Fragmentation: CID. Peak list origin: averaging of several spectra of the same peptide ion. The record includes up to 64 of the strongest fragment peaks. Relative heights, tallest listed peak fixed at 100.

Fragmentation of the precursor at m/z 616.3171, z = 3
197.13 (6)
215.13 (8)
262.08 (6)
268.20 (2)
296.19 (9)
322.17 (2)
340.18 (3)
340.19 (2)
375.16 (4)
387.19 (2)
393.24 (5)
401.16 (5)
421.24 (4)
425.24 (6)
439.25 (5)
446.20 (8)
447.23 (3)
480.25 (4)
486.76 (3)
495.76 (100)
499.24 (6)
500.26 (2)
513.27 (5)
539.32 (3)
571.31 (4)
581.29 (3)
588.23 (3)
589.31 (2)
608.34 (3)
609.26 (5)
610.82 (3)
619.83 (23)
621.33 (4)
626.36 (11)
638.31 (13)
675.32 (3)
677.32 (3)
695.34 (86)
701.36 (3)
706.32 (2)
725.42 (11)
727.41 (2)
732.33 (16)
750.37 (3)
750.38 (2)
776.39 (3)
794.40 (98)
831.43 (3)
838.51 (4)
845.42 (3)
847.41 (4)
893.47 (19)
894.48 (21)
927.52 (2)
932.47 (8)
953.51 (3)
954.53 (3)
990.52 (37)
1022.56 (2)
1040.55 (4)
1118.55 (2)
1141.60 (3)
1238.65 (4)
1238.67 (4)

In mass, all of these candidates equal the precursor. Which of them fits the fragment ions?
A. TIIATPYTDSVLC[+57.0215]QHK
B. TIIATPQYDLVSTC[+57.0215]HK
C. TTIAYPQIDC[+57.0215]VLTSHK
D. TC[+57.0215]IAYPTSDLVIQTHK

TC[+57.0215]IAYPTSDLVIQTHK, choice D.

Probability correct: 0.99
Peak annotations:
| m/z | ion |
|---|---|
| 262.08 | b2 |
| 375.16 | b3 |
| 446.20 | b4 |
| 513.27 | y4 |
| 571.31 | y10 2+ |
| 608.34 | y5-H2O |
| 609.26 | b5 |
| 610.82 | y11-H2O 2+ |
| 619.83 | y11 2+ |
| 626.36 | y5 |
| 701.36 | y12 2+ |
| 706.32 | b6 |
| 725.42 | y6 |
| 838.51 | y7 |
| 953.51 | y8 |
| 1022.56 | y9-H2O |
| 1040.55 | y9 |
| 1141.60 | y10 |
| 1238.67 | y11 |